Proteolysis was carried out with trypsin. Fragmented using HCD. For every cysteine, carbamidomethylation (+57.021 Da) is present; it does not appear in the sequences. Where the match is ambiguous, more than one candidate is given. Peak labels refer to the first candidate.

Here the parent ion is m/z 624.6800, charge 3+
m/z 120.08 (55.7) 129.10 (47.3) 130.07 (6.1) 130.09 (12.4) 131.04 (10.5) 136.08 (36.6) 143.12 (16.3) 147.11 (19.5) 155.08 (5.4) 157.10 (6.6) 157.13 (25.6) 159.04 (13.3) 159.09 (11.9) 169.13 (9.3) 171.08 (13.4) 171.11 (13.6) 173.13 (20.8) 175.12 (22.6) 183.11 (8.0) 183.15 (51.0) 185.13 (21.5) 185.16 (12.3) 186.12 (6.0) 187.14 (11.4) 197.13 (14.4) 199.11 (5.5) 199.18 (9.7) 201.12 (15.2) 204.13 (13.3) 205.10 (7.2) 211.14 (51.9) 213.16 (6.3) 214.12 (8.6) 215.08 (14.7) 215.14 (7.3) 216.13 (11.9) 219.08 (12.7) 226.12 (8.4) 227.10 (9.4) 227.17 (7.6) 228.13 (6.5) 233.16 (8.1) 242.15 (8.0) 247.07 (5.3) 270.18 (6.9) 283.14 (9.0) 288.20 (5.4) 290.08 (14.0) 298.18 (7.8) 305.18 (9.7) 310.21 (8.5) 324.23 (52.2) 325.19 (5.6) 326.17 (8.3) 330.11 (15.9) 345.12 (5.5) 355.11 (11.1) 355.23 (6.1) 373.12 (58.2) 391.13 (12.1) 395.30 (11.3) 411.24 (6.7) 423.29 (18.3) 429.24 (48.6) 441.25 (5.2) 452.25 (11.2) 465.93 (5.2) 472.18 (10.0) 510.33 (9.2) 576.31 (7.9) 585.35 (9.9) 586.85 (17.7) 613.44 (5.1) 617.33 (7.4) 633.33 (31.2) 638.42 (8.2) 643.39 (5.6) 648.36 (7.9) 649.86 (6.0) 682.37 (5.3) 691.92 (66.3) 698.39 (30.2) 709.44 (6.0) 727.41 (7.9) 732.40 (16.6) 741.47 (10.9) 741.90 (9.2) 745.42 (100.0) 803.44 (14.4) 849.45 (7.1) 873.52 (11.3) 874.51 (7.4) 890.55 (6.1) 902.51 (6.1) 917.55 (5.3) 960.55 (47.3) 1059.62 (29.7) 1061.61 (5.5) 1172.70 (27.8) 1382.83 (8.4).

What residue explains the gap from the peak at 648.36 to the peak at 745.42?
Peak-to-peak difference 97.06; matches proline (P), residue mass 97.05.

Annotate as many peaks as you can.
120.08: immonium F, 129.10: y1-H2O, 130.09: y1-NH3, 131.04: a1, 147.11: y1, 159.04: b1, 186.12: y2-H2O, 204.13: y2, 290.08: b2, 298.18: internal TVP, 305.18: y3, 310.21: internal VPI, 324.23: internal PIL, 373.12: b3-H2O, 391.13: b3, 423.29: internal VPIL, 441.25: internal PPVF, 452.25: y4, 472.18: b4-H2O, 510.33: internal PILVS, 586.85: y11(2+), 638.42: internal PILVSK, 643.39: y12(2+), 648.36: y6, 691.92: y13(2+), 727.41: y7-H2O, 745.42: y7, 873.52: y8, 960.55: y9, 1059.62: y10, 1172.70: y11, 1382.83: y13

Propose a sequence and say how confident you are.
[+43.0058]-DMTVPILVSKPPVFTGK
Assignment confidence: confident, 99%